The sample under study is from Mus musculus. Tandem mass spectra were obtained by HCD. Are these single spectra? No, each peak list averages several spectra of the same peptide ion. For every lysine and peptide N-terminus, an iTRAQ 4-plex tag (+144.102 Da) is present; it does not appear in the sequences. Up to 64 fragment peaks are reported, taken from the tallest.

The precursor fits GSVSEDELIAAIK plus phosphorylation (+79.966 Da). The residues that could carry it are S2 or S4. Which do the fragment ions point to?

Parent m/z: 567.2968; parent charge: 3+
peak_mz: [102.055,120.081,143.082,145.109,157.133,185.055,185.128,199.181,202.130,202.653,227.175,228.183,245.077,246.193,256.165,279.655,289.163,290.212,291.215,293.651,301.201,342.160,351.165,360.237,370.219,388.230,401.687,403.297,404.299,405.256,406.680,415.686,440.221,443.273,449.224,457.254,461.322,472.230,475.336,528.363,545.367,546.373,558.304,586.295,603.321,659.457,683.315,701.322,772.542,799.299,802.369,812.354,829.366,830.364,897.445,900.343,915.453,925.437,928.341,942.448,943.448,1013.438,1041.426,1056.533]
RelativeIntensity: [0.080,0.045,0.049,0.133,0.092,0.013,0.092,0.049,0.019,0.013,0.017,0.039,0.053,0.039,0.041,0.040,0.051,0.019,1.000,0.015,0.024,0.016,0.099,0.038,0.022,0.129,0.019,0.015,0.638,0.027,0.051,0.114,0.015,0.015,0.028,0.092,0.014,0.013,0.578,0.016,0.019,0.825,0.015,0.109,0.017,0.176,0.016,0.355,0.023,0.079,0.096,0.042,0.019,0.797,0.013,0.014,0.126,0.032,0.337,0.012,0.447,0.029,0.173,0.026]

Modified at S4: GSVS[Phospho]EDELIAAIK. ion(s): b2 at 289.163 and b3 at 388.230 | fits: S4 | does not fit: S2.

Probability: 99%
Fragment annotation: 291.215: y1, 546.373: y4, 830.364: b7-H3PO4, 404.299: y2, 475.336: y3, 943.448: b8-H3PO4, 701.322: b6-H3PO4, 928.341: b7, 659.457: y5, 1041.426: b8, 145.109: whole tag, 388.230: b3, 586.295: b5-H3PO4, 157.133: int. IA-CO, 185.128: int. IA, 457.254: b4-H3PO4, 102.055: immonium E, 799.299: b6, 245.077: int. ED, 289.163: b2, 143.082: int. AA, 199.181: int. LI-CO, 256.165: int. IAA, 360.237: a3, 1013.438: a8, 1056.533: b9-H3PO4, 772.542: y6, 370.219: b3-H2O, 202.130: b1, 227.175: int. LI, 528.363: y4-H2O, 900.343: a7, 202.653: y2²⁺